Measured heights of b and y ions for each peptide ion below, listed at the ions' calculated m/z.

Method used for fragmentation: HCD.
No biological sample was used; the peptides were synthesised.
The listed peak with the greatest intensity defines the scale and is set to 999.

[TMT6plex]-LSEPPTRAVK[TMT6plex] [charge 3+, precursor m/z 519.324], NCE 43
343.254 (250) (b1); 351.745 (30) (y4^2); 376.276 (340) (y1); 430.286 (320) (b2); 450.795 (40) (y6^2); 475.344 (190) (y2)
499.321 (999) (y7^2); 505.795 (70) (b7^2); 541.314 (90) (b8^2); 546.381 (260) (y3); 559.329 (859) (b3); 563.843 (10) (y8^2)
590.848 (20) (b9^2); 607.359 (100) (y9^2); 656.382 (90) (b4); 854.482 (10) (b6); 900.583 (20) (y6); 997.636 (30) (y7)

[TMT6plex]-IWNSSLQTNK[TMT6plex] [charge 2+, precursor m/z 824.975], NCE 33
343.254 (999) (b1); 376.276 (450) (y1); 490.319 (250) (y2); 529.334 (300) (b2); 591.366 (360) (y3); 643.377 (230) (b3)
719.425 (280) (y4); 730.409 (160) (b4); 817.441 (220) (b5); 832.509 (170) (y5); 919.541 (180) (y6); 930.525 (160) (b6)
1006.573 (230) (y7); 1058.583 (180) (b7); 1120.616 (240) (y8); 1159.631 (80) (b8); 1273.674 (80) (b9); 1306.695 (440) (y9)

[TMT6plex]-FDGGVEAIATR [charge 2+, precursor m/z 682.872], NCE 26
175.119 (350) (y1); 347.204 (50) (y3); 377.239 (250) (b1); 492.266 (949) (b2); 531.325 (400) (y5); 606.308 (50) (b4)
660.367 (100) (y6); 705.377 (150) (b5); 816.457 (50) (y8); 834.419 (450) (b6); 873.479 (999) (y9); 905.457 (400) (b7)
988.506 (300) (y10); 1018.541 (300) (b8); 1089.578 (250) (b9); 1190.625 (200) (b10)

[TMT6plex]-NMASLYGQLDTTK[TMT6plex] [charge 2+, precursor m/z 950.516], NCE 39
344.213 (999) (b1); 376.276 (809) (y1); 475.254 (689) (b2); 477.323 (370) (y2); 546.291 (669) (b3); 578.371 (959) (y3)
633.323 (829) (b4); 693.398 (280) (y4); 746.407 (480) (b5); 806.482 (200) (y5); 909.470 (260) (b6); 934.541 (60) (y6)
966.492 (120) (b7); 991.562 (300) (y7); 1094.550 (160) (b8); 1154.625 (210) (y8); 1207.634 (60) (b9); 1267.710 (70) (y9)
1322.661 (190) (b10); 1354.742 (100) (y10); 1423.709 (20) (b11); 1425.779 (60) (y11); 1524.757 (20) (b12); 1556.819 (30) (y12)

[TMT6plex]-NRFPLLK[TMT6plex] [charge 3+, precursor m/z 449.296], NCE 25
245.184 (40) (y2^2); 250.661 (579) (b2^2); 324.195 (360) (b3^2); 344.213 (50) (b1); 350.252 (190) (y4^2); 372.721 (60) (b4^2)
376.276 (629) (y1); 423.786 (80) (y5^2); 429.263 (190) (b5^2); 485.805 (210) (b6^2); 489.360 (999) (y2); 500.314 (50) (b2)
501.837 (40) (y6^2); 602.444 (240) (y3); 699.497 (559) (y4); 846.565 (150) (y5); 857.519 (40) (b5)

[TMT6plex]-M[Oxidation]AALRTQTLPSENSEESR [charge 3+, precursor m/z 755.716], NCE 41
175.119 (481) (y1); 262.151 (999) (y2); 377.206 (37) (b1); 391.194 (284) (y3); 394.736 (25) (b5^2); 445.260 (12) (b6^2)
448.243 (37) (b2); 517.723 (74) (y9^2); 520.236 (62) (y4); 559.813 (49) (b8^2); 607.268 (86) (y5); 616.355 (62) (b9^2)
632.364 (49) (b4); 721.311 (259) (y6); 817.392 (25) (y14^2); 850.354 (86) (y7); 873.935 (37) (y15^2); 909.453 (123) (y16^2)
937.386 (160) (y8); 944.972 (395) (y17^2); 1002.499 (37) (b16^2); 1034.438 (851) (y9); 1147.523 (111) (y10); 1248.570 (74) (y11)
1376.629 (37) (y12); 1477.677 (49) (y13)

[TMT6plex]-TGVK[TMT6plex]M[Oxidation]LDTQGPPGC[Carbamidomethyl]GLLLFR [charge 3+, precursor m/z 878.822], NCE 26
175.119 (50) (y1); 322.187 (10) (y2); 331.218 (20) (b1); 422.786 (10) (b4^2); 435.271 (20) (y3); 487.308 (10) (b3)
496.304 (20) (b5^2); 552.846 (30) (b6^2); 565.313 (110) (y10^2); 593.824 (20) (y11^2); 610.360 (360) (b7^2); 660.883 (50) (b8^2)
718.461 (10) (y6); 724.913 (150) (b9^2); 753.424 (180) (b10^2); 801.950 (30) (b11^2); 878.987 (999) (b13^2); 959.002 (10) (b14^2)
987.513 (20) (b15^2); 1032.566 (50) (y9); 1044.055 (30) (b16^2); 1074.579 (10) (y17^2); 1100.597 (30) (b17^2); 1129.619 (80) (y10)
1152.624 (20) (y19^2); 1157.139 (20) (b18^2); 1186.640 (90) (y11); 1230.673 (30) (b19^2); 1314.699 (20) (y12); 1415.746 (120) (y13)
1505.840 (10) (b10)

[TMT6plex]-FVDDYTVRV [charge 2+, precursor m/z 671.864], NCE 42
118.086 (20) (y1); 274.187 (160) (y2); 373.256 (70) (y3); 377.239 (400) (b1); 434.214 (20) (y7^2); 474.303 (50) (y4)
476.307 (170) (b2); 591.334 (410) (b3); 613.324 (50) (b8^2); 637.367 (519) (y5); 706.361 (999) (b4); 752.394 (240) (y6)
867.421 (120) (y7); 869.424 (240) (b5); 966.489 (70) (y8); 970.472 (160) (b6); 1069.540 (60) (b7)

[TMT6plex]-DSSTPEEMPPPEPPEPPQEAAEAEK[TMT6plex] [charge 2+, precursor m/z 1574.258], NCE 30
345.197 (50) (b1); 376.276 (50) (y1); 432.229 (10) (b2); 505.318 (20) (y2); 519.261 (20) (b3); 576.355 (50) (y3)
620.309 (170) (b4); 705.398 (30) (y4); 776.435 (20) (y5); 811.417 (50) (y13^2); 846.404 (70) (b6); 847.472 (40) (y6)
924.465 (10) (y15^2); 972.991 (50) (y16^2); 975.447 (280) (b7); 1021.518 (350) (y17^2); 1087.038 (30) (y18^2); 1106.487 (999) (b8)
1201.626 (20) (y9); 1203.540 (160) (b9); 1264.607 (50) (y21^2); 1298.679 (320) (y10); 1300.593 (30) (b10); 1427.722 (20) (y11)
1524.774 (40) (y12); 1526.688 (260) (b12); 1621.827 (360) (y13); 1847.922 (30) (y15); 1849.836 (30) (b15); 1944.975 (40) (y16)

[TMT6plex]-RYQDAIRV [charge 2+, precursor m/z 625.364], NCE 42
118.086 (20) (y1); 274.187 (120) (y2); 386.271 (200) (b1); 387.271 (100) (y3); 396.714 (889) (b4^2); 432.232 (360) (b5^2)
432.732 (90) (y7^2); 458.309 (899) (y4); 488.774 (190) (b6^2); 549.335 (110) (b2); 566.825 (320) (b7^2); 573.336 (60) (y5)
677.393 (100) (b3); 701.394 (60) (y6); 792.420 (999) (b4); 863.457 (210) (b5); 864.457 (290) (y7); 976.541 (260) (b6)

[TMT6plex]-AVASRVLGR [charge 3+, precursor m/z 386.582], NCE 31
173.116 (34) (y3^2); 175.119 (534) (y1); 222.650 (23) (y4^2); 232.140 (409) (y2); 300.701 (91) (y5^2); 301.207 (443) (b1)
344.217 (45) (y6^2); 345.224 (954) (y3); 357.727 (579) (b5^2); 379.735 (114) (y7^2); 400.276 (999) (b2); 407.261 (193) (b6^2)
429.269 (284) (y8^2); 444.293 (988) (y4); 463.803 (227) (b7^2); 471.313 (874) (b3); 492.314 (590) (b8^2); 558.345 (340) (b4)
687.426 (23) (y6); 758.463 (34) (y7); 857.532 (23) (y8)

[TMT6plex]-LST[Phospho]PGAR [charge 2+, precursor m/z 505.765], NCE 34
175.119 (130) (y1); 246.156 (20) (y2); 343.254 (80) (b1); 400.230 (999) (y4); 430.286 (20) (b2); 611.300 (30) (b3)
765.375 (20) (b5); 836.412 (10) (b6)